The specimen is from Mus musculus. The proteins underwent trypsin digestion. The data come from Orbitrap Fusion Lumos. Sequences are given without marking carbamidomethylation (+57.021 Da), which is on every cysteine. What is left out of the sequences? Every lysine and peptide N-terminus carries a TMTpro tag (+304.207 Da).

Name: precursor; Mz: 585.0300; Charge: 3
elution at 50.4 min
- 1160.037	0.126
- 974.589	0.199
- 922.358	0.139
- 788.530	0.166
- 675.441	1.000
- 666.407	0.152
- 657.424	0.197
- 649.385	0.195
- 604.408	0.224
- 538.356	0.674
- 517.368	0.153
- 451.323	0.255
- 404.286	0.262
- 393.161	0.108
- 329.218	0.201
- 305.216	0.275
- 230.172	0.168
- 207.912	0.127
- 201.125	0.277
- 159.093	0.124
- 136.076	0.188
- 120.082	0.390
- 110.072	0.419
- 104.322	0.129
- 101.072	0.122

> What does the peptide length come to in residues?
11 amino acid residues.

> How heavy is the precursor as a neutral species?
First m/z − 1.00728, then × 3: 1752.068 Da.

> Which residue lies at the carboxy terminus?
Lysine, written K.

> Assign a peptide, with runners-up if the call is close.
VISALADLQSK
How sure: 99%

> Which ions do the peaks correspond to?
451.323 -> y1; 538.356 -> y2; 666.407 -> y3; 404.286 -> b1; 517.368 -> b2; 604.408 -> b3; 675.441 -> b4; 788.530 -> b5; 974.589 -> b7; 649.385 -> y3-NH3; 657.424 -> b4-H2O; 201.125 -> int. IS; 101.072 -> immonium Q; 305.216 -> cleaved tag

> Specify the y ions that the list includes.
y1, y2 and y3.

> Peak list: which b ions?
b1, b2, b3, b4, b5 and b7.